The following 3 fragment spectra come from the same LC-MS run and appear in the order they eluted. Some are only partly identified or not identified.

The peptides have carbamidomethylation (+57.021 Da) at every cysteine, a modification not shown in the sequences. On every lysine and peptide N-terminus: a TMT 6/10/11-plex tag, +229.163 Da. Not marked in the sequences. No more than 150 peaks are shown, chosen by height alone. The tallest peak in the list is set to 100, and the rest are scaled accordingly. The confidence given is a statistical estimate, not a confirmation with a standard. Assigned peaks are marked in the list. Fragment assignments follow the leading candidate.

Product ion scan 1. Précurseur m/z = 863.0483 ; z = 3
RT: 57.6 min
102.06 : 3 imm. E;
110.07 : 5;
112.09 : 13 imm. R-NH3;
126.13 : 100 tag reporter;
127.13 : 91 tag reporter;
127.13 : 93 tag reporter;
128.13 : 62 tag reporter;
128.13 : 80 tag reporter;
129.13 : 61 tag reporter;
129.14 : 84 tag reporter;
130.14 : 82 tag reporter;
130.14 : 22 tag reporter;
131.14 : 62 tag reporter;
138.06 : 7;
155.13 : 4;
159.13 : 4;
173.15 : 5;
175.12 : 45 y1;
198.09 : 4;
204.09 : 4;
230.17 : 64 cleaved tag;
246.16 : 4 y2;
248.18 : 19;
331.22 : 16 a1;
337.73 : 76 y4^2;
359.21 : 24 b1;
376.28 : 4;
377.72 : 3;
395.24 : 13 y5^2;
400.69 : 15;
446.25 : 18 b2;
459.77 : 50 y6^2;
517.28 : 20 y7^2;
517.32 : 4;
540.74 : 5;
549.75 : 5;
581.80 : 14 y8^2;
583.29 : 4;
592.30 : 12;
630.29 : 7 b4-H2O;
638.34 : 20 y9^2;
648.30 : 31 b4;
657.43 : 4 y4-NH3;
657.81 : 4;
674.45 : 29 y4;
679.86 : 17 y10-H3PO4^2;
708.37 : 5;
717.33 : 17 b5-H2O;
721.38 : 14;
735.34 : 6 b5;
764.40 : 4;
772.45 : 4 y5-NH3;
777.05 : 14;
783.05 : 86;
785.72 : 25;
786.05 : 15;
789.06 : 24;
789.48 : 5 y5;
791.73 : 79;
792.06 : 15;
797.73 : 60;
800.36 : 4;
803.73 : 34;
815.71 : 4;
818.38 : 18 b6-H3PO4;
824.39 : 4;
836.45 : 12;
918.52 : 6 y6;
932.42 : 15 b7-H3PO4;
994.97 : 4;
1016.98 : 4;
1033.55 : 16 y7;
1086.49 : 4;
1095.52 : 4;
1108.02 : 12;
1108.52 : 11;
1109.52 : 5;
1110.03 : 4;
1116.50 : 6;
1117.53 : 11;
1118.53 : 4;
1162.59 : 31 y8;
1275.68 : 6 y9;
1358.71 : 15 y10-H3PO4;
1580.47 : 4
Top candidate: ESSDST[+79.9663]NTT[+79.9663]IEDEDAKAR
How sure: about even, 60%
Next best: ESSDSTNT[+79.9663]T[+79.9663]IEDEDAKAR - less likely, 30%; ESSDS[+79.9663]TNTT[+79.9663]IEDEDAKAR - less likely, 5%
The peaks do not settle the modification site.

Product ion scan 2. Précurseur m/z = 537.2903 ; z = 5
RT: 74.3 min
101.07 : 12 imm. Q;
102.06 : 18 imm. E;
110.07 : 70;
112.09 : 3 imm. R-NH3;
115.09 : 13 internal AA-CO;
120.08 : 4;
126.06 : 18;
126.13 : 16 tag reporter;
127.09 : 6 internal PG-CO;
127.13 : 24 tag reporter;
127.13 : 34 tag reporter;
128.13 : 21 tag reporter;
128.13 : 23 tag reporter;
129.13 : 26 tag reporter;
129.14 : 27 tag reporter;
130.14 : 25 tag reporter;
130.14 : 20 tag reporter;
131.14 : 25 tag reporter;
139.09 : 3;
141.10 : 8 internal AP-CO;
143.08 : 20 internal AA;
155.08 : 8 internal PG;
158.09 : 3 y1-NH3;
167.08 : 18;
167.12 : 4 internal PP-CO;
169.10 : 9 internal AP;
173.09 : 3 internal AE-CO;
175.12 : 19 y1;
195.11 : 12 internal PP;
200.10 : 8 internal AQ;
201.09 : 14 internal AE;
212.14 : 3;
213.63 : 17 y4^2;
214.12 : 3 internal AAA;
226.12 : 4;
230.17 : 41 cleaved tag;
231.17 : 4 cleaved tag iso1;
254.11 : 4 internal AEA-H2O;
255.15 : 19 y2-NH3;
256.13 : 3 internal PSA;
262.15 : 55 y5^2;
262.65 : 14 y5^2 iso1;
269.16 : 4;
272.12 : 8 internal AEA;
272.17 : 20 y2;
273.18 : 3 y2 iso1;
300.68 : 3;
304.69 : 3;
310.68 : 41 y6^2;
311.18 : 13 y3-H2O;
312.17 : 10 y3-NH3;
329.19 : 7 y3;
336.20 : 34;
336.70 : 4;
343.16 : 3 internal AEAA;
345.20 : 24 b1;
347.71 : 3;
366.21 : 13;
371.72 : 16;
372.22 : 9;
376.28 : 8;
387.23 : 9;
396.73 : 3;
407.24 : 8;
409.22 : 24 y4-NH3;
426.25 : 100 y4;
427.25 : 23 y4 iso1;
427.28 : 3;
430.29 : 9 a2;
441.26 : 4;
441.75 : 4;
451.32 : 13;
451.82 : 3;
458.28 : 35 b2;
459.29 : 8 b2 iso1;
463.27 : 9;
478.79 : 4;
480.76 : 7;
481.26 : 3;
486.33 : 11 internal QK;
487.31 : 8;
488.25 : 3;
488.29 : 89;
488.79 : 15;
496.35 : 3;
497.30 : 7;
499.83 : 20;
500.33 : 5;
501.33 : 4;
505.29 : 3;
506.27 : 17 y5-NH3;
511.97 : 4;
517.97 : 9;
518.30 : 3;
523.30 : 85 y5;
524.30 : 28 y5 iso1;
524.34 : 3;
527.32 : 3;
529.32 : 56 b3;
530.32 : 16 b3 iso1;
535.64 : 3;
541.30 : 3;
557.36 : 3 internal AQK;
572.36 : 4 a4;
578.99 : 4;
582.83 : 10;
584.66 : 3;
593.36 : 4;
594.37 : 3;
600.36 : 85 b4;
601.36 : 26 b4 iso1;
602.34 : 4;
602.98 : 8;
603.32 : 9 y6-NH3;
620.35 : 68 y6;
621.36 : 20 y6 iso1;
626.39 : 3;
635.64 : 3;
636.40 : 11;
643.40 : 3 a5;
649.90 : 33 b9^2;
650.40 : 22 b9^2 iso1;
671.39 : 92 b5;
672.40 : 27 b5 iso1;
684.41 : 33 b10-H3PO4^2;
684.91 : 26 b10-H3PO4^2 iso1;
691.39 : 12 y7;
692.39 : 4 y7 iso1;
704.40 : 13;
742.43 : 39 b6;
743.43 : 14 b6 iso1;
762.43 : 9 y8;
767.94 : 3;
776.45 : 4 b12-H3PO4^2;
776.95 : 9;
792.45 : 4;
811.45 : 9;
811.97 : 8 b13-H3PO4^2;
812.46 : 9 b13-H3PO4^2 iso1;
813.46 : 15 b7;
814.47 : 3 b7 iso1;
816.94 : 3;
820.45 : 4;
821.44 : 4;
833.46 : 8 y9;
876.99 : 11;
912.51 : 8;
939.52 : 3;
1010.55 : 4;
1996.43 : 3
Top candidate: DLAAAAAQKS[+79.9663]PSAEAAAPPPGPR
How sure: highly likely, 95%
Next best: -
Elemental formula: C108[13C]8H191N30[15N]2O38P
Backbone bonds with an ion: 17 of 22
Order not fixed by the main ion series: Q8-K9, S10-E14

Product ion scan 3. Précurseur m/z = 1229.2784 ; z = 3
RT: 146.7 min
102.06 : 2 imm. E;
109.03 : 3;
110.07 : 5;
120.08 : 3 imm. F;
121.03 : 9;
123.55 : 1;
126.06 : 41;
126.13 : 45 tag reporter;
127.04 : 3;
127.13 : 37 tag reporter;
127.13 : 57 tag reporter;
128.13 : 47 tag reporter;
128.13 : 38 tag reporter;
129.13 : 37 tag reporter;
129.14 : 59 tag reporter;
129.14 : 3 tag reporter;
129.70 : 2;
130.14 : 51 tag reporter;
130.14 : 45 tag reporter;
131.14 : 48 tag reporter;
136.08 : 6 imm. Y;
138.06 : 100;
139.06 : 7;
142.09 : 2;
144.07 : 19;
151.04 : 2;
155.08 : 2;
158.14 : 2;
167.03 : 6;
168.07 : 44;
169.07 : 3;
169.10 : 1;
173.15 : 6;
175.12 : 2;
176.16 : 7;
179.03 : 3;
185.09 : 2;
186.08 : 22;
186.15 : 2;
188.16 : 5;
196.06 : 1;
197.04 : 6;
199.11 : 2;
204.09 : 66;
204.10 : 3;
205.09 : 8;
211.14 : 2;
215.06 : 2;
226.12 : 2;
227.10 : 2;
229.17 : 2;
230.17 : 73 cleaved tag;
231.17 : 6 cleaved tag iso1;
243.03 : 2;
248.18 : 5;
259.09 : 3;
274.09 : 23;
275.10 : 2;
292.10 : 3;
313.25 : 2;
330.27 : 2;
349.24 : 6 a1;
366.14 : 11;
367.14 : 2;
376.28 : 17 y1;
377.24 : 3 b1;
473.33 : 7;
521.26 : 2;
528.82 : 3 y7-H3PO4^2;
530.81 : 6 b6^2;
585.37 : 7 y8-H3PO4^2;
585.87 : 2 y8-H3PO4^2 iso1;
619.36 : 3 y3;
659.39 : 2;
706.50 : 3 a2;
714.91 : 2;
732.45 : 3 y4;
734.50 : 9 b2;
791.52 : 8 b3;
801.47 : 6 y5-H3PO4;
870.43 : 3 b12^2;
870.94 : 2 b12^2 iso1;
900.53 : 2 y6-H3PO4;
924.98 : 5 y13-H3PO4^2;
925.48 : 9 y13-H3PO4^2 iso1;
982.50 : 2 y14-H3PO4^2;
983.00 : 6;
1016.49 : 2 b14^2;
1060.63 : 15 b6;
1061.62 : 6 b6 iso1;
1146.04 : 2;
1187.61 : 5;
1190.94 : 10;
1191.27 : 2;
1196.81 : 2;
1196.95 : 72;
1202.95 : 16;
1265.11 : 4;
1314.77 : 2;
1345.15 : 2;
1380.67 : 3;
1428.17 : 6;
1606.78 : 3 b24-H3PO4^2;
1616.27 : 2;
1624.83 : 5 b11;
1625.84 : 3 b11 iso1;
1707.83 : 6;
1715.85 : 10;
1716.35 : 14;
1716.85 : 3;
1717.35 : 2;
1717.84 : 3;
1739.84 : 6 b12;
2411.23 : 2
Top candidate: FKGPGDTSNFDDYEEEEIRVS[+79.9663]INEK
How sure: almost certain, 99%
Next best: -
Elemental formula: C150[13C]12H249N35[15N]3O57P
Backbone bonds with an ion: 10 of 24
Order not fixed by the main ion series: P4-D6, T7-D11, Y13-E14, E15-S21, N23-E24

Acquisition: Sample organism: Mus musculus. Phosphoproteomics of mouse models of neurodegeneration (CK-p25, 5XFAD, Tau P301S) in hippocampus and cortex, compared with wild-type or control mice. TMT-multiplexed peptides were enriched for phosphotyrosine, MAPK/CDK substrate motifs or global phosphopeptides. Protein cleavage by trypsin. The technique used to fragment the peptides was HCD.